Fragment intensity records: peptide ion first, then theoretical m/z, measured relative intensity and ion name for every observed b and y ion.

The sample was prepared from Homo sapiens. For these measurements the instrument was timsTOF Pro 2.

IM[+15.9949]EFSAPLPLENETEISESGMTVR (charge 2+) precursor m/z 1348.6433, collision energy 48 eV
537.238 63 b4
650.329 66 y6
695.307 100 b6
779.372 82 y7
866.404 34 y8
905.444 30 b8
1115.581 80 b10
1209.578 30 y11
1358.666 51 b12

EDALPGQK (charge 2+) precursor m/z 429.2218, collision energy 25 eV
245.077 22 b2
275.171 9 y2
316.114 10 b3
332.193 12 y3
429.198 7 b4
429.246 100 y4
542.330 9 y5
613.367 10 y6
728.394 18 y7

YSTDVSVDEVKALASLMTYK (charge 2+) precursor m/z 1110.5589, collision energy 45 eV
310.176 96 y2
566.246 86 b5
752.346 84 b7
997.539 57 y9
1095.484 100 b10
1125.634 76 y10

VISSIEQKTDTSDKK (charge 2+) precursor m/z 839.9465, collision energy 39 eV
275.208 41 y2
387.224 63 b4
390.235 25 y3
477.267 28 y4
500.308 12 b5
578.314 56 y5
629.350 53 b6
693.341 46 y6
757.409 30 b7
794.389 50 y7
885.504 100 b8
922.484 42 y8
986.552 26 b9
1050.543 44 y9
1101.579 70 b10
1179.585 31 y10
1379.701 47 y12
1466.733 11 y13

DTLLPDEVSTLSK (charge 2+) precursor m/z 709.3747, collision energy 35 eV
217.082 6 b2
234.145 2 y2
330.166 28 b3
347.229 1 y3
443.250 10 b4
448.277 3 y4
535.309 2 y5
540.303 1 b5
634.377 2 y6
655.330 1 b6
763.420 4 y7
784.372 1 b7
878.447 7 y8
883.441 1 b8
970.473 2 b9
975.499 100 y9
1071.521 1 b10
1088.583 7 y10
1184.604 2 b11
1201.667 2 y11
1271.637 1 b12

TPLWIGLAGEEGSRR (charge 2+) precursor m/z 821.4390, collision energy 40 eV
475.274 91 y4
498.271 60 b4
604.316 100 y5
611.355 58 b5
733.359 60 y6
781.461 55 b7
852.498 84 b8
861.417 65 y8
974.501 13 y9
1031.523 39 y10
1038.562 52 b10
1144.607 45 y11
1167.604 49 b11
1443.770 38 y13

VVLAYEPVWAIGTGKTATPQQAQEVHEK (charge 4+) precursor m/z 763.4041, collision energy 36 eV
312.228 83 b3
383.265 51 b4
413.214 62 y3
484.743 49 y8^2
512.283 76 y4
546.329 55 b5
548.773 52 y9^2
597.299 87 y10^2
641.325 49 y5
647.823 25 y11^2
675.371 43 b6
683.341 27 y12^2
733.865 79 y13^2
769.384 14 y6
772.424 33 b7
797.913 48 y14^2
826.424 30 y15^2
840.421 45 y7
871.492 23 b8
876.947 100 y16^2
905.458 91 y17^2
929.509 79 b18^2
962.000 42 y18^2
968.480 27 y8
978.035 33 b19^2
997.519 71 y19^2
1090.558 46 y20^2
1096.538 51 y9
1128.609 67 b10
1141.613 26 b22^2
1188.619 79 y22^2
1193.591 11 y10
1253.140 41 y23^2
1294.639 11 y11
1334.672 43 y24^2
1365.676 23 y12

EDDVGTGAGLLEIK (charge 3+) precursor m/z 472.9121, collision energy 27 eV
372.237 56 y7^2
389.239 100 y3
502.324 45 y4
516.194 45 b5
802.321 21 b9
915.405 43 b10
1028.490 46 b11
1157.532 30 b12

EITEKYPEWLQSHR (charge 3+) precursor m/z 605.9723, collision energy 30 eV
243.134 20 b2
264.138 33 y4^2
301.163 4 b5^2
312.178 16 y2
320.680 21 y5^2
399.210 10 y3
413.720 17 y6^2
473.224 23 b4
526.767 35 y8^2
527.268 60 y4
601.319 25 b5
608.299 21 y9^2
640.353 67 y5
645.324 27 b10^2
672.346 31 y10^2
736.868 25 y11^2
752.870 31 b12^2
764.383 18 b6
787.392 100 y12^2
821.399 32 b13^2
826.432 24 y6
843.934 25 y13^2
861.435 23 b7
955.474 7 y7
990.478 35 b8
1052.527 53 y8
1176.557 7 b9
1215.591 4 y9
1343.686 7 y10

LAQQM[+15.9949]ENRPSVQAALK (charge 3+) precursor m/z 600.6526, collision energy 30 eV
441.246 62 b4
494.237 75 b8^2
542.317 67 y10^2
606.838 55 y11^2
635.814 86 b11^2
680.356 100 y12^2
735.362 85 b13^2
744.385 87 y13^2
770.880 70 b14^2
808.415 97 y14^2
813.483 58 y8
843.933 64 y15^2
1083.627 27 y10
1469.717 24 b13

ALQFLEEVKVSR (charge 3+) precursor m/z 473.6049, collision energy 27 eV
245.161 100 y4^2
262.151 58 y2
313.187 26 b3
359.216 67 y6^2
361.219 56 y3
423.738 59 y7^2
460.255 29 b4
480.280 90 y8^2
489.314 88 y4
553.814 70 y9^2
588.383 93 y5
617.843 76 y10^2
674.385 53 y11^2
717.425 99 y6
846.468 77 y7
959.552 68 y8
1106.620 20 y9

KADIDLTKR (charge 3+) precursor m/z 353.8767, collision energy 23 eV
259.176 48 y4^2
303.214 68 y2
315.166 27 b3
373.232 70 y6^2
404.262 79 y3
428.250 50 b4
430.745 43 y7^2
466.264 57 y8^2
517.346 48 y4
543.277 44 b5
632.373 100 y5
656.361 22 b6
745.457 58 y6
860.484 40 y7

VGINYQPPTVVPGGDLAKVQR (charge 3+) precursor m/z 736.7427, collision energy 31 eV
520.796 73 y10^2
547.287 52 b5
570.330 62 y11^2
675.346 30 b6
714.462 52 y6
718.915 53 y14^2
767.441 100 y15^2
831.470 46 y16^2
913.002 40 y17^2
943.532 19 y9
970.023 33 y18^2
970.499 31 b9
1040.585 60 y10
1069.568 44 b10
1139.653 18 y11
1168.636 9 b11